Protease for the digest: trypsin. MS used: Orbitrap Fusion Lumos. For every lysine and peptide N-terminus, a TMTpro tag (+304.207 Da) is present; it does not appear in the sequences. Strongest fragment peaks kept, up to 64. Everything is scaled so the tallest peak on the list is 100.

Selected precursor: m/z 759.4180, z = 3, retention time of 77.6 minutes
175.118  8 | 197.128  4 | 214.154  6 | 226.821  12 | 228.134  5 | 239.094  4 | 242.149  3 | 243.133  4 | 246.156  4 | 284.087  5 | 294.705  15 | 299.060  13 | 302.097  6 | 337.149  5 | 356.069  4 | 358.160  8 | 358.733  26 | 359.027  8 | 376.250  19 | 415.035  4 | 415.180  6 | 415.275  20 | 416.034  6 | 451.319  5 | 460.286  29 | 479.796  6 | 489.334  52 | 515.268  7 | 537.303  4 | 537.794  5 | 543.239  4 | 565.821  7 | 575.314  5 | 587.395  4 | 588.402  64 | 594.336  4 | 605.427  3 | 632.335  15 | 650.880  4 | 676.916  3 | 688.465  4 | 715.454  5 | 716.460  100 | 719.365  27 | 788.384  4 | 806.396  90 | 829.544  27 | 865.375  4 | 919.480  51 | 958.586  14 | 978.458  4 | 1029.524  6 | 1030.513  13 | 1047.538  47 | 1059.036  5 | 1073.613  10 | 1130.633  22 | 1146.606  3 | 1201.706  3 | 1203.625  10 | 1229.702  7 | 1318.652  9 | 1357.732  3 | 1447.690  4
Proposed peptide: AIVQLEDGVQISSGDTLAR
Match confidence: 99%
Alternatives: -
Mods: only the fixed ones; Elemental formula: C91[13C]7H167N25[15N]2O34; Calculated mass: 2275.2344 Da; Mass error: -1.0 ppm; Intensity explained: 79%; Bond coverage: 17 of 18; Neutral mass: 2275.232 Da; Order not fixed by the main ion series: T16-L17
Identified fragments:
- y1, 175.118
- QL-CO internal, 214.154
- VQ internal, 228.134
- QL internal, 242.149
- LE internal, 243.133
- y2, 246.156
- EDG-H2O internal, 284.087
- EDG internal, 302.097
- LED internal, 358.160
- b1, 376.250
- LEDG internal, 415.180
- y4, 460.286
- b2, 489.334
- y10-H2O^2, 515.268
- y5, 575.314
- b3, 588.402
- y6, 632.335
- a4, 688.465
- b4, 716.460
- y7, 719.365
- y8-H2O, 788.384
- y8, 806.396
- b5, 829.544
- y9, 919.480
- b6, 958.586
- y10-H2O, 1029.524
- y10-NH3, 1030.513
- y10, 1047.538
- b7, 1073.613
- b8, 1130.633
- y11, 1146.606
- a9, 1201.706
- y12, 1203.625
- b9, 1229.702
- y13, 1318.652
- y14, 1447.690